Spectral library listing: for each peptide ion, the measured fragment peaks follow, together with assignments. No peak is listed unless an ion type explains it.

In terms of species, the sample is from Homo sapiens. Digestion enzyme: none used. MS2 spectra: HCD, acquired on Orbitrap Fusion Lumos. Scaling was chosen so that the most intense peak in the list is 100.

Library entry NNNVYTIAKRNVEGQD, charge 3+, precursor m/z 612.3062
[134.045, 18.1%] = y1
[136.076, 15.3%] = imm(Y)
[186.087, 8.3%] = internal-GQ
[186.123, 11.9%] = internal-NV-CO
[201.098, 5.7%] = a2
[212.066, 36.8%] = b2-NH3
[214.118, 6.1%] = internal-NV
[229.093, 41.3%] = b2
[245.076, 10.3%] = y2-NH3
[262.103, 5.5%] = y2
[302.098, 10.2%] = y3-NH3
[319.124, 5.0%] = y3
[326.109, 16.4%] = b3-NH3
[343.135, 17.9%] = b3
[425.177, 4.8%] = b4-NH3
[442.205, 7.5%] = b4
[565.303, 5.4%] = y10²⁺
[607.312, 20.7%] = y11-NH3²⁺
[615.824, 23.7%] = y11²⁺
[688.353, 7.7%] = y12-H2O²⁺
[688.844, 28.4%] = y12-NH3²⁺
[697.357, 100.0%] = y12²⁺
[737.889, 7.0%] = y13-H2O²⁺
[738.382, 13.7%] = y13-NH3²⁺
[746.891, 43.4%] = y13²⁺
[778.888, 5.9%] = b14-NH3²⁺
[795.399, 24.3%] = y14-NH3²⁺
[803.912, 67.1%] = y14²⁺
[817.378, 10.5%] = y7
[852.422, 15.5%] = y15-NH3²⁺
[860.932, 22.5%] = y15²⁺
[945.476, 10.4%] = y8
[999.487, 5.3%] = y9-NH3
[1016.512, 19.9%] = y9
[1129.596, 9.2%] = y10
[1230.644, 9.8%] = y11
[1393.705, 9.8%] = y12
Posterior probability: 99%

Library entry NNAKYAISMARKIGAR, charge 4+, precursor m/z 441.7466
[136.075, 10.3%] = imm(Y)
[175.119, 4.4%] = y1
[200.139, 2.1%] = internal-AK
[207.112, 2.7%] = internal-YA-CO
[212.066, 2.4%] = b2-NH3
[229.093, 4.4%] = b2
[235.107, 2.6%] = internal-YA
[300.130, 3.6%] = b3
[303.177, 2.4%] = y3
[330.526, 5.4%] = y9³⁺
[386.250, 7.9%] = y7²⁺
[411.197, 3.9%] = b4-NH3
[451.771, 14.8%] = y8²⁺
[486.281, 2.8%] = y9-H2O²⁺
[486.774, 5.8%] = y9-NH3²⁺
[488.952, 2.1%] = y13³⁺
[495.286, 100.0%] = y9²⁺
[543.321, 1.9%] = y10-NH3²⁺
[550.646, 3.8%] = y15³⁺
[550.982, 5.0%] = y15³⁺ 13C
[551.828, 20.2%] = y10²⁺
[574.261, 3.3%] = b5-NH3
[587.348, 17.5%] = y11²⁺
[591.289, 3.2%] = b5
[645.297, 3.3%] = b6-NH3
[662.325, 14.3%] = b6
[668.879, 23.3%] = y12²⁺
[732.927, 2.9%] = y13²⁺
Posterior probability: 99%